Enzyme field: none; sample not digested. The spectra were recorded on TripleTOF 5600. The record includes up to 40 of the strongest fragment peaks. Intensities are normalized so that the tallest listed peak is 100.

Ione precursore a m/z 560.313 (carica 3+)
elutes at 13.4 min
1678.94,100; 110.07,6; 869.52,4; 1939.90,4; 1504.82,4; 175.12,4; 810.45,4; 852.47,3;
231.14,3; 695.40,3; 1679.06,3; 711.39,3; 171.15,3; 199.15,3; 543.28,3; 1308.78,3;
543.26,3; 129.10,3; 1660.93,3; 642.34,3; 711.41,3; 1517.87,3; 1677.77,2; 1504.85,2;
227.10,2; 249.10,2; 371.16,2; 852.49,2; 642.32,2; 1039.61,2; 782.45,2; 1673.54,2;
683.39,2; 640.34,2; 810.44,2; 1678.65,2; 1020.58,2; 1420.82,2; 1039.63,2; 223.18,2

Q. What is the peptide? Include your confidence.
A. SGPEIRAVPLVNRDR (high)

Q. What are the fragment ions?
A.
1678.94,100 [prec]; 110.07,6 [?]; 869.52,4 [y7]; 1939.90,4 [?]; 1504.82,4 [b14]; 175.12,4 [y1]; 810.45,4 [b8]; 852.47,3 [y7-NH3];
231.14,3 [?]; 695.40,3 [b13(2+)]; 1679.06,3 [?]; 711.39,3 [b7]; 171.15,3 [?]; 199.15,3 [?]; 543.28,3 [?]; 1308.78,3 [y11];
543.26,3 [y4-NH3]; 129.10,3 [?]; 1660.93,3 [?]; 642.34,3 [y5-NH3]; 711.41,3 [?]; 1517.87,3 [y13-NH3]; 1677.77,2 [?]; 1504.85,2 [?];
227.10,2 [?]; 249.10,2 [?]; 371.16,2 [b4]; 852.49,2 [?]; 642.32,2 [?]; 1039.61,2 [y9]; 782.45,2 [a8]; 1673.54,2 [?];
683.39,2 [a7]; 640.34,2 [b6]; 810.44,2 [?]; 1678.65,2 [?]; 1020.58,2 [b10]; 1420.82,2 [y12-NH3]; 1039.63,2 [?]; 223.18,2 [?]

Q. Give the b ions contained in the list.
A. b4, b6, b7, b8, b10, b13 and b14.